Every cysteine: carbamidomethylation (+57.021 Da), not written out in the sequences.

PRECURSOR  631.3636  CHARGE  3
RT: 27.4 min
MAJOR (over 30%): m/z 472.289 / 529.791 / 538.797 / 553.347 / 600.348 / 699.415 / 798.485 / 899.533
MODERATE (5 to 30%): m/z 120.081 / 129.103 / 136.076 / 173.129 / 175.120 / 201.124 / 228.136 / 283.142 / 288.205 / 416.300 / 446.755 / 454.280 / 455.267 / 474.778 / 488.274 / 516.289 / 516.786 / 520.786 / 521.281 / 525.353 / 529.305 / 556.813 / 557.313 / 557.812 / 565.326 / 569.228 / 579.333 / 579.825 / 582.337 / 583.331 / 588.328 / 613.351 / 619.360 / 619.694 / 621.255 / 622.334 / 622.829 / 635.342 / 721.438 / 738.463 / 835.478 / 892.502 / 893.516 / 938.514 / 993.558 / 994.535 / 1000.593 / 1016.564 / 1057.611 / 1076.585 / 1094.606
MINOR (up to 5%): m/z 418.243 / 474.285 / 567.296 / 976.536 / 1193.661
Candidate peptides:
#1 RPVTVPANGTTVVQPSLR (prob. 0.99)
Modified residues: none | Mass error: +2.7 ppm | Explained intensity: 70% | Bond coverage: 13 of 17 | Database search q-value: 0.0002 | Order not fixed by the main ion series: P2-T4, P6-A7, P15-S16
Identified fragments:
175.120	y1
288.205	y2
472.289	y4
600.348	y5
699.415	y6
798.485	y7
899.533	y8
1000.593	y9
1057.611	y10
529.305	y10++
579.333	y17+++
454.280	b4
553.347	b5
721.438	b7
835.478	b8
418.243	b8++
892.502	b9
446.755	b9++
993.558	b10
1094.606	b11
1193.661	b12
455.267	y4-NH3
228.136	y4-NH3++
582.337	y5-H2O
520.786	y10-NH3++
976.536	b10-NH3
488.274	b10-H2O++
1076.585	b11-H2O
538.797	b11-H2O++
588.328	b12-H2O++
525.353	a5
173.129	int VT-CO
201.124	int VT
283.142	int PAN

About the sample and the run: The peptides result from digestion with trypsin. MS2 spectra: HCD, acquired on LTQ Orbitrap Elite.